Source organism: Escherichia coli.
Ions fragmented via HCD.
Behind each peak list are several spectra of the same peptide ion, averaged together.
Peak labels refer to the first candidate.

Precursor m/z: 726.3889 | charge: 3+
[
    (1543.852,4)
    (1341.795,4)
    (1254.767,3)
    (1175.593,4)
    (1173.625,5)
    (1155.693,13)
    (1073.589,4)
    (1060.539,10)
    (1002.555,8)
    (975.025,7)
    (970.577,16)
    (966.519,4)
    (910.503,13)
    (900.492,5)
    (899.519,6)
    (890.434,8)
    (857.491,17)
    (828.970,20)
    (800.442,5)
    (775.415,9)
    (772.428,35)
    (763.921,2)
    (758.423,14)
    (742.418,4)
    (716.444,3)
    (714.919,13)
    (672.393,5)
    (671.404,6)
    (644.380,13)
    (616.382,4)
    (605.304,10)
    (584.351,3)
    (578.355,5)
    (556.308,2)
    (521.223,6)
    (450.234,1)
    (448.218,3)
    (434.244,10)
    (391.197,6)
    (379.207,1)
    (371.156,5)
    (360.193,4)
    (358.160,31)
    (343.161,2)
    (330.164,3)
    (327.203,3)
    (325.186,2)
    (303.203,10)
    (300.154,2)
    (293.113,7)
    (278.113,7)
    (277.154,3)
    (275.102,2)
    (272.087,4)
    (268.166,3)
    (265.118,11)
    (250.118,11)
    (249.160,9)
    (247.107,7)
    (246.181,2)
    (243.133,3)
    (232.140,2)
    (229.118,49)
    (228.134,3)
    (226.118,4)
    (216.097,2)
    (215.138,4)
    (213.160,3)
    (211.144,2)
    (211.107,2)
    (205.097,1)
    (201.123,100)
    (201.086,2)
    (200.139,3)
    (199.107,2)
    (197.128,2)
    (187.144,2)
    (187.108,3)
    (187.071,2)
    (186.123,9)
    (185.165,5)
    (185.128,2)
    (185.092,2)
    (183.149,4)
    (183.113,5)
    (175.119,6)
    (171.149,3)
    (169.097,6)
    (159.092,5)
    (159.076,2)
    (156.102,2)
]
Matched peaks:
* 246.181 = y2 +VK
* 303.203 = y3 +G
* 434.244 = y4 +M
* 644.380 = y6 +PI
* 758.423 = y7 +N
* 857.491 = y8 +V
* 970.577 = y9 +I
* 1543.852 = y14
* 772.428 = y14^2
* 828.970 = y15^2 +L
* 910.503 = y16^2 +Y
* 975.025 = y17^2 +E
* 229.118 = b2 +DL
* 358.160 = b3 +E
* 521.223 = b4 +Y
* 763.921 = y14-NH3^2
* 211.107 = b2-H2O
* 201.123 = a2
* 330.164 = a3
* 169.097 = internal SV-H2O
* 183.149 = internal PI-CO
* 185.165 = internal IV-CO
* 187.108 = internal SV
* 200.139 = internal LN-CO
* 211.144 = internal PI
* 213.160 = internal IV
* 215.138 = internal LE-CO
* 228.134 = internal LN
* 243.133 = internal LE
* 249.160 = internal YL-CO
* 265.118 = internal EY-CO
* 275.102 = internal EY-H2O
* 277.154 = internal YL
* 293.113 = internal EY
* 325.186 = internal NPI
* 327.203 = internal IVN
* 391.197 = internal YLN
Rank 1: DLEYLNSSVK[+58.0055]IVNPIMGVK [99%]
Mods: carboxymethylation on K10
Cleavages seen: 11 of 18
Source protein: Argininosuccinate synthase (argG, P0A6E4)
Position in protein: 206-224
Species: Escherichia coli